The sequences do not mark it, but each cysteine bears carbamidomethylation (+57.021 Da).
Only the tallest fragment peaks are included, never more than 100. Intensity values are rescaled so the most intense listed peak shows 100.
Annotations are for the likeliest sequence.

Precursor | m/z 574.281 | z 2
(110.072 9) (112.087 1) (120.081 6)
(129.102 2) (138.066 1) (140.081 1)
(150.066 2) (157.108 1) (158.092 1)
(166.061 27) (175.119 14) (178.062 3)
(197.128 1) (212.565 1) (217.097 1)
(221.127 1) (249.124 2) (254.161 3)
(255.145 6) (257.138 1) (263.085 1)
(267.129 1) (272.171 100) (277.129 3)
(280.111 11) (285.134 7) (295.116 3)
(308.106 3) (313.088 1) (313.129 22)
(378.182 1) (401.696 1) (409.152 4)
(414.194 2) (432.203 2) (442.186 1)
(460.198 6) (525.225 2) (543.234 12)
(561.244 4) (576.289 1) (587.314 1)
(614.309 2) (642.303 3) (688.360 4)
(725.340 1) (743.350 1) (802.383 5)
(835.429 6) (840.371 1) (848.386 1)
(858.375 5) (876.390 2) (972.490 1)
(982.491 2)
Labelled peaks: {"y1": 175.119, "y2": 272.171, "y5": 587.314, "y6": 688.360, "y7": 835.429, "y8": 982.491, "b1": 166.061, "b2": 313.129, "b3": 460.198, "b4": 561.244, "b7": 876.390, "y1-18": 157.108, "y1-17": 158.092, "y2-18": 254.161, "y2-17": 255.145, "b2-18": 295.116, "b3-18": 442.186, "b4-18": 543.234, "b5-18": 642.303, "b6-18": 743.350, "b7-18": 858.375, "a1": 138.066, "a2": 285.134, "a3": 432.203, "FT-28 internal": 221.127, "FT internal": 249.124, "H immonium": 110.072, "R-17 immonium": 112.087, "F immonium": 120.081}
Best candidate: [+27.9949]-HFFTVTDPR, probability 90%
Modifications: formylation on the N-terminus; Molecular formula: C53H74N14O15; Calculated mass: 1146.5458 Da; Cleavages seen: 6 of 8; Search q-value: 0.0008; Neutral mass: 1146.547 Da

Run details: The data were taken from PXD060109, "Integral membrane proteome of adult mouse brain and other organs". Biological source: Mus musculus. Sample details: genotype: wild type; material: forebrain; extract: integral membrane fraction (carbonate-extracted); time: adult. Digest: trypsin.